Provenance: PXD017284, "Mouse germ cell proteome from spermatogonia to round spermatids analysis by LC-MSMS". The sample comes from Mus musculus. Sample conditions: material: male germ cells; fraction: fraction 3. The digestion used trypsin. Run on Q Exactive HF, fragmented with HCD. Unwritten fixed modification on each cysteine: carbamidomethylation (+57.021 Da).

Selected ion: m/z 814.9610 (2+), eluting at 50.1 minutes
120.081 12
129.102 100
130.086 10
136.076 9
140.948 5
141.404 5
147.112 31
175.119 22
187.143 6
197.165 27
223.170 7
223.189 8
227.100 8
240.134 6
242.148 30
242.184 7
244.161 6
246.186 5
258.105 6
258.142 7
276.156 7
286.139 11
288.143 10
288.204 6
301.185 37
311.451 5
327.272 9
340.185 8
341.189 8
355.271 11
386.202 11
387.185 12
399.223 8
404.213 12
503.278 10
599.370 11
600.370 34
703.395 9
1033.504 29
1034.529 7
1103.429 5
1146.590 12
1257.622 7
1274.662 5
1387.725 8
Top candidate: KIIQINTDSLVQEK
Certainty: secure
Close rivals: n/a
Calculated mass: 1627.9145 Da | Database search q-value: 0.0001 | From protein: Dedicator of cytokinesis protein 11 (Dock11, A2AF47) | Precursor neutral mass: 1627.907 Da | Order not shown by the fragments: K1-I2, N6-D8, S9-L10
Peak identities: 147.112: y1, 276.156: y2, 404.213: y3, 503.278: y4, 703.395: y6, 1033.504: y9, 1146.590: y10, 1274.662: y11, 1387.725: y12, 242.184: b2, 355.271: b3, 129.102: y1-H2O, 130.086: y1-NH3, 258.142: y2-H2O, 386.202: y3-H2O, 387.185: y3-NH3, 1257.622: y11-NH3, 327.272: a3